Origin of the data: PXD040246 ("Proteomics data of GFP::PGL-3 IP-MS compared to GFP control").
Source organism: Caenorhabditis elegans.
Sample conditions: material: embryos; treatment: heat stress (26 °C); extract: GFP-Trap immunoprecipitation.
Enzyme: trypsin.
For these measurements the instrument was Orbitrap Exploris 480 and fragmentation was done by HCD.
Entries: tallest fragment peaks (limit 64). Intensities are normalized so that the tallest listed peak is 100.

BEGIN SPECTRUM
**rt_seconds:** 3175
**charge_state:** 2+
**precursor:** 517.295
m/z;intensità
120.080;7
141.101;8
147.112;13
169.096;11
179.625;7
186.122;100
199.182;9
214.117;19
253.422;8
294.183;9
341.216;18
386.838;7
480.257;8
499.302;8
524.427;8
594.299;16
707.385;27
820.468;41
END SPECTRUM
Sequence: NVIINWFK - 99%
Mods: none
Monoisotopic mass: 1032.5757 Da
Share of listed intensity explained: 80%
Bonds covered: 6 of 7
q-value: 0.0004
Protein match: Transcriptional regulator ATRX homolog (xnp-1, Q9U7E0)
Location: 533-540
Taxon: Caenorhabditis elegans
Peak labels: 120.080 immonium F, 147.112 y1, 186.122 a2, 214.117 b2, 294.183 y2, 341.216 int. IIN, 480.257 y3, 594.299 y4, 707.385 y5, 820.468 y6